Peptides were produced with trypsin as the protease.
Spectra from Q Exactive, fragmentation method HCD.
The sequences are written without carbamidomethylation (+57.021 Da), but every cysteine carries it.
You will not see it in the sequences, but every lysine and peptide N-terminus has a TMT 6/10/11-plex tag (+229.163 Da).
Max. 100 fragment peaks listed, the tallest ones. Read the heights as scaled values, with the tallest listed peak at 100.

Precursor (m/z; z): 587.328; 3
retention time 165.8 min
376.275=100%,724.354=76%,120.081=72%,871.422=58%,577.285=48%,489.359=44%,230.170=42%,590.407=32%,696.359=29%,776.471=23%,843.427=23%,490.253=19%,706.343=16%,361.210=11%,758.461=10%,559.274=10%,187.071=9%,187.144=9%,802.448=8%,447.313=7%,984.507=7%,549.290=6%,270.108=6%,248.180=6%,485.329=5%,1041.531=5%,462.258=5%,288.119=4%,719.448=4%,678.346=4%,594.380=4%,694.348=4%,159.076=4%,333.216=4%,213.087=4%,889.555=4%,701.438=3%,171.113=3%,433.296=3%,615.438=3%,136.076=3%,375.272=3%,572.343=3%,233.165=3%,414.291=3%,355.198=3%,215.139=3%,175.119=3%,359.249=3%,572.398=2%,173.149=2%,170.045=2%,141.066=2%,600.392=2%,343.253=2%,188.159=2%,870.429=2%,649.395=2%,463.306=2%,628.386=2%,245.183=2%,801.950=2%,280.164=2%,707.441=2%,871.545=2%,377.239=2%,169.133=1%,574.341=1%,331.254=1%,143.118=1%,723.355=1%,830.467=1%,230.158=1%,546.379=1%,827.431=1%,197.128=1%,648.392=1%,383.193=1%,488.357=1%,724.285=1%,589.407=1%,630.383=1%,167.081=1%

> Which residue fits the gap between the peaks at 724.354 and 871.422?
Between the peaks lies a gap of 147.068, matching phenylalanine (F), for which the residue mass is 147.068.

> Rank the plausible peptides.
MESFFLGETLK, firm

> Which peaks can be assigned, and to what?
{"immonium F": 120.081, "internal LG-CO": 143.118, "internal GE-CO": 159.076, "internal LG": 171.113, "internal GE": 187.071, "internal TL-CO": 187.144, "internal TL-H2O": 197.128, "internal TL": 215.139, "cleaved tag": 230.170, "y2++": 245.183, "internal GET-H2O": 270.108, "internal GET": 288.119, "a1": 333.216, "y1-NH3": 359.249, "b1": 361.210, "y1": 376.275, "a2": 462.258, "y2": 489.359, "b2": 490.253, "a3": 549.290, "b3-H2O": 559.274, "y3-H2O": 572.398, "b3": 577.285, "y3": 590.407, "a4": 696.359, "y4-H2O": 701.438, "b4-H2O": 706.343, "y4": 719.448, "b4": 724.354, "y5-H2O": 758.461, "y5": 776.471, "a5": 843.427, "b5": 871.422, "y6-H2O": 871.545, "y6": 889.555, "b6": 984.507, "b7": 1041.531}

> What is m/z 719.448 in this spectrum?
The signal at m/z 719.448 is annotated y4: the last 4 residues (ETLK), charge 1+.